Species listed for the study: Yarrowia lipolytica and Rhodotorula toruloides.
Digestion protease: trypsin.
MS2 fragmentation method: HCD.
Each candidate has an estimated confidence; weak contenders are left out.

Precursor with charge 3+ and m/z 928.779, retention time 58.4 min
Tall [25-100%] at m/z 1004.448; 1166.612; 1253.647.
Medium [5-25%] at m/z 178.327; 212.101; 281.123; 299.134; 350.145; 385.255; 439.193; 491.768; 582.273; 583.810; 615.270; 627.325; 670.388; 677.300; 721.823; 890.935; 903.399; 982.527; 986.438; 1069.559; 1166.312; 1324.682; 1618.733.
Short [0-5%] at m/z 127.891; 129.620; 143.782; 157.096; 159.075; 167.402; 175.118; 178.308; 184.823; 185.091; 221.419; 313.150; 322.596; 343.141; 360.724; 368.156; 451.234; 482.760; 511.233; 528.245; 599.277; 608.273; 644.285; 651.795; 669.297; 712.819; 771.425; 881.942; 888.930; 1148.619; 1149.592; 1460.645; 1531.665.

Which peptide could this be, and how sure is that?
MPNPAASSFTPGGSSAASPSPNTPSTPLR (confidence 99%)

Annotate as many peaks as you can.
ion	m/z
int(SP-CO)	157.096
int(AS)	159.075
y1	175.118
int(SP)	185.091
int(PN)	212.101
int(SPN-H2O)	281.123
int(SPN)	299.134
int(PNT)	313.150
b3	343.141
y3	385.255
y9-H2O²⁺	482.760
y9²⁺	491.768
b5	511.233
b6	582.273
y11²⁺	583.810
y12²⁺	627.325
b7	669.297
y6	670.388
y7	771.425
y19-H2O²⁺	881.942
y19²⁺	890.935
b9	903.399
y9	982.527
b10-H2O	986.438
b10	1004.448
y10	1069.559
y11-NH3	1149.592
y11	1166.612
y12	1253.647
y13	1324.682
b16	1460.645
b17	1531.665

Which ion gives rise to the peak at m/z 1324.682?
The peak at m/z 1324.682 is y13: the last 13 residues (ASPSPNTPSTPLR), charge 1+.